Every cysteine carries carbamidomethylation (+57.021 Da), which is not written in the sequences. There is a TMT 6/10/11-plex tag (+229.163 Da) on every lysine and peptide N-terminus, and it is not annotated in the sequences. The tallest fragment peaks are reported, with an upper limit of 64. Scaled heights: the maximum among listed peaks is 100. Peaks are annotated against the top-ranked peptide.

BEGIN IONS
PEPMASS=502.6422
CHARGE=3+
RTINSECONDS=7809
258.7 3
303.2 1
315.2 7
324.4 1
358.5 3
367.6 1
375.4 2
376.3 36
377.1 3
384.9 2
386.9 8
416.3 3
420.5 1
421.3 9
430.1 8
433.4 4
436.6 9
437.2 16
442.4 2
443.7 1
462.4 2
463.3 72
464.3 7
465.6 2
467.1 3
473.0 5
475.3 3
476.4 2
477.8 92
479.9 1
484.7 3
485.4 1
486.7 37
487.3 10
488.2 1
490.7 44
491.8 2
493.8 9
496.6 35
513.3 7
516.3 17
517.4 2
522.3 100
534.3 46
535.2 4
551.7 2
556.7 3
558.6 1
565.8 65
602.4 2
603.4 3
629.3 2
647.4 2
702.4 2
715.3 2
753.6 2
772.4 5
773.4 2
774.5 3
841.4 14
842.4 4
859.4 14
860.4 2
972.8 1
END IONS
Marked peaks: y(1) at 376.3, y(2) at 463.3, y(3) at 534.3, b(4) at 715.3, b(5) at 772.4, b(5)++ at 386.9, b(6) at 859.4, b(6)++ at 430.1, b(7)++ at 486.7, b(8)++ at 522.3, b(9)++ at 565.8, y(3)-H2O at 516.3, y(4)-H2O at 629.3, y(6)-NH3 at 774.5, b(6)-H2O at 841.4, b(6)-H2O++ at 421.3, b(7)-H2O++ at 477.8, b(8)-H2O++ at 513.3, prec-H2O+++ at 496.6, y(1) isotope at 377.1, y(2) isotope at 464.3, y(3)-H2O isotope at 517.4, y(3) isotope at 535.2, b(5) isotope at 773.4, b(6)-H2O isotope at 842.4, b(6) isotope at 860.4
Candidate: VICLGSLASK
Certainty: confident
Mods: only the fixed ones; Formula: C61[13C]8H122N14[15N]2O18S; Theoretical neutral mass: 1504.9053 Da; Species: Homo sapiens; Observed mass: 1504.905 Da

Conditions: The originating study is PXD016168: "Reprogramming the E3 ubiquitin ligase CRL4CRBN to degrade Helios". The biological material was derived from Homo sapiens. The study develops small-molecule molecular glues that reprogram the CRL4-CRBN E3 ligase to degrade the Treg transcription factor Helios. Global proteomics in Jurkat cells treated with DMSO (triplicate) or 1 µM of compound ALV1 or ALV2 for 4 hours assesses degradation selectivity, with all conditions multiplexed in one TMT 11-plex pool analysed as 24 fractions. Recorded for this sample: run type: fraction series; strain: Jurkat; material: cells; health: T-cell acute lymphoblastic leukemia cell line; time: 4 hours; tmt channels: vehicle (DMSO) x3, ALV1 1 µM, ALV2 1 µM; fraction: 4. Digestion of the proteins employed trypsin. Instrument: Orbitrap Fusion Lumos; fragmentation: CID. Fragment m/z values are accurate only to about 0.5.